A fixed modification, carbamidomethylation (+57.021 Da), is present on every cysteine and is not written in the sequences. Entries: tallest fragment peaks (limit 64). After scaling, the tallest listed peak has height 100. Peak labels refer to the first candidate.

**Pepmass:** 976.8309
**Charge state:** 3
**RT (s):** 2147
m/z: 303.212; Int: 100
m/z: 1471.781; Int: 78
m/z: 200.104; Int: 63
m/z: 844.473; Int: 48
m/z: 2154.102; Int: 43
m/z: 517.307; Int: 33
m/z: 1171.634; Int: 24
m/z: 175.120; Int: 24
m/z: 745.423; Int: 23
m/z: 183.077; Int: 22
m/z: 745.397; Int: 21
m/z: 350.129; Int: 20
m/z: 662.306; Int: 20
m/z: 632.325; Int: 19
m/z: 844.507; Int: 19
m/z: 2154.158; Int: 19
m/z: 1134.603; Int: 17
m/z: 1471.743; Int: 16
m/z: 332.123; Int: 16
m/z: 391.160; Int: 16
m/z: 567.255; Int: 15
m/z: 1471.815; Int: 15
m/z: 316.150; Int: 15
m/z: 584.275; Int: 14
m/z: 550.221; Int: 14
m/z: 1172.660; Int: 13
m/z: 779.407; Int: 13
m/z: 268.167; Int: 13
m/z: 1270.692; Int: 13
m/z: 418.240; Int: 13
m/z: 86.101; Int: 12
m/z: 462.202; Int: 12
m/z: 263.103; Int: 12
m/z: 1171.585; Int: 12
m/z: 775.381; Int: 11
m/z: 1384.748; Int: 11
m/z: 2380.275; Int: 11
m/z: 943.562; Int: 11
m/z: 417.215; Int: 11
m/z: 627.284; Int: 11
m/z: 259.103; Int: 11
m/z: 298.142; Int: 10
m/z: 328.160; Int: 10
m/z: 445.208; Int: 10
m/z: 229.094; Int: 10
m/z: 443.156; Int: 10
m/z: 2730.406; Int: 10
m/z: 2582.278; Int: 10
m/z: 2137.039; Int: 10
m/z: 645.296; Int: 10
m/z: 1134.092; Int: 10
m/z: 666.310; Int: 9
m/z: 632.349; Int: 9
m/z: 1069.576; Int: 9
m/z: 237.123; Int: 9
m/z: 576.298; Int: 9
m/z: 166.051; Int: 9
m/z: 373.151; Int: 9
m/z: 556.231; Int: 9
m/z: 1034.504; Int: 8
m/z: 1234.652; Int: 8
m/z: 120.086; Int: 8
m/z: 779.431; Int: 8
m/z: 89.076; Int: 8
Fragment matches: 175.12 [y1] | 183.08 [b2-NH3] | 200.10 [b2] | 263.10 [int. FD] | 303.21 [y2] | 316.15 [int. DSL] | 328.16 [int. NVN] | 391.16 [int. QFD] | 418.24 [y3] | 462.20 [b4] | 517.31 [y4] | 632.33 [y5] | 645.30 [b6-NH3] | 662.31 [b6] | 745.42 [y6] | 775.38 [b7] | 844.47 [y7] | 943.56 [y8] | 1134.09 [y21++] | 1134.60 [y21++ M+1] | 1171.63 [y10] | 1270.69 [y11] | 1384.75 [y12] | 1471.78 [y13] | 2154.10 [y20] | 2380.28 [y22]
Hits:
  AQFDSLIGNANNLVSNVNNVVLDVDKR (high, 99%)
Mods: none
Molecular formula: C125H206N38O43
Precursor mass error: -13.4 ppm
Cleavages seen: 17 of 26
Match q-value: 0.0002
From protein: MCE family protein (F7218_03135, A0A7K1P076)
Position in protein: 192-218
Organism: Helicobacter pylori
Neutral mass: 2927.471 Da
Stretches of unproven order: A1-Q2, F3-D4, G8-V14

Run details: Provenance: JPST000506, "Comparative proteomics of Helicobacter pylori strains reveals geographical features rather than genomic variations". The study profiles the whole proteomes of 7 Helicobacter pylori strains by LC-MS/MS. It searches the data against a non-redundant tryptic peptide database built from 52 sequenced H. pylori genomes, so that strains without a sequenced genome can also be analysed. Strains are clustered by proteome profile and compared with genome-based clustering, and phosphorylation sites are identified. Recorded for this sample: organism: Helicobacter pylori. Digestion of the proteins employed trypsin.